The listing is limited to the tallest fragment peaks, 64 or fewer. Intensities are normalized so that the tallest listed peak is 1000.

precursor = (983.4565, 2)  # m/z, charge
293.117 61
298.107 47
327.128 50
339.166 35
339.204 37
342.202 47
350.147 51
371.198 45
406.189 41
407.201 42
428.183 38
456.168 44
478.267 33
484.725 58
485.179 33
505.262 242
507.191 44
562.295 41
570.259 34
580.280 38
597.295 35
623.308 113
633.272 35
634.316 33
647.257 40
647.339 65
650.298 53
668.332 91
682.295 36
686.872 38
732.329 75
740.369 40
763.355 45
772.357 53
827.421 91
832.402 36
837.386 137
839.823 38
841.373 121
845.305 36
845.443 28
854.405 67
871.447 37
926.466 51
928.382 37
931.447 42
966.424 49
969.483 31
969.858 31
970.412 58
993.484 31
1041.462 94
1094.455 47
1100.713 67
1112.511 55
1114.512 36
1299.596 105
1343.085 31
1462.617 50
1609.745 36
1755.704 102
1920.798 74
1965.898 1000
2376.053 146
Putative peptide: YELVYWAAEDEGQQHK, very likely
Elemental formula: C89H124N22O29
Precursor mass error: +4.1 ppm
Precursor neutral mass: 1964.898 Da
Matched peaks:
841.373: y7
970.412: y8
1041.462: y9
1112.511: y10
837.386: y14(2+)
293.117: b2
505.262: b4
668.332: b5
854.405: b6
580.280: y5-NH3
772.357: y13-NH3(2+)
1965.898: precursor
342.202: internal-ELV

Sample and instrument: Sample organism: Mus musculus. Recorded for this sample: material: sperm from caudal epididymis; time: 8 weeks old; multiplexed genotypes: Tmem232 knockout and wild type. Digestion protease: trypsin. Run on timsTOF Pro. Charge deconvolution was applied to those fragments whose charge was readable.